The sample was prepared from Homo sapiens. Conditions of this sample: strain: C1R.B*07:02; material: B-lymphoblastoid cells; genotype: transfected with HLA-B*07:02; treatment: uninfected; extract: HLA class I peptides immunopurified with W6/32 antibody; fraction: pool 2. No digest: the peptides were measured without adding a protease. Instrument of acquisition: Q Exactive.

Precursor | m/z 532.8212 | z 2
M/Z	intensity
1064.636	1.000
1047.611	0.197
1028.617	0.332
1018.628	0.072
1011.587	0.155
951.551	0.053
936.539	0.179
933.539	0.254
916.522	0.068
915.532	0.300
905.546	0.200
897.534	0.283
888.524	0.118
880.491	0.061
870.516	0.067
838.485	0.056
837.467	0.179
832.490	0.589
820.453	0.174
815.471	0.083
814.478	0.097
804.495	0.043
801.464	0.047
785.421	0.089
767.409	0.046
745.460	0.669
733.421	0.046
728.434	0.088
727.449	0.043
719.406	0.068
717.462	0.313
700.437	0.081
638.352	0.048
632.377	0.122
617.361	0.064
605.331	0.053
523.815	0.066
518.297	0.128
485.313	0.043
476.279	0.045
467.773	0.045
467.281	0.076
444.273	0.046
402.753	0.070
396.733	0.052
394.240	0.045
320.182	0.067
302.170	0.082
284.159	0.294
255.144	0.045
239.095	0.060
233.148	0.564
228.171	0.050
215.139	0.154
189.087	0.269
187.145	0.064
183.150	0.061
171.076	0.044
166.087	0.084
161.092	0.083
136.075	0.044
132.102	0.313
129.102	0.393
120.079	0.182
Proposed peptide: KVKEFLSTL (99%)
Precursor error: +0.1 ppm
Observed mass: 1063.628 Da
Peak labels:
120.079  imm(F)
132.102  y1+
161.092  int ST-CO
171.076  int ST-H2O
189.087  int ST
215.139  y2-H2O+
228.171  b2+
233.148  y2+
302.170  y3-H2O+
320.182  y3+
485.313  b4+
518.297  int KEFL
523.815  p-H2O++
632.377  b5+
717.462  a6+
727.449  b6-H2O+
728.434  b6-NH3+
745.460  b6+
804.495  a7+
814.478  b7-H2O+
815.471  b7-NH3+
820.453  y7-NH3+
832.490  b7+
837.467  y7+
905.546  a8+
915.532  b8-H2O+
916.522  b8-NH3+
933.539  b8+
936.539  y8+
1064.636  p+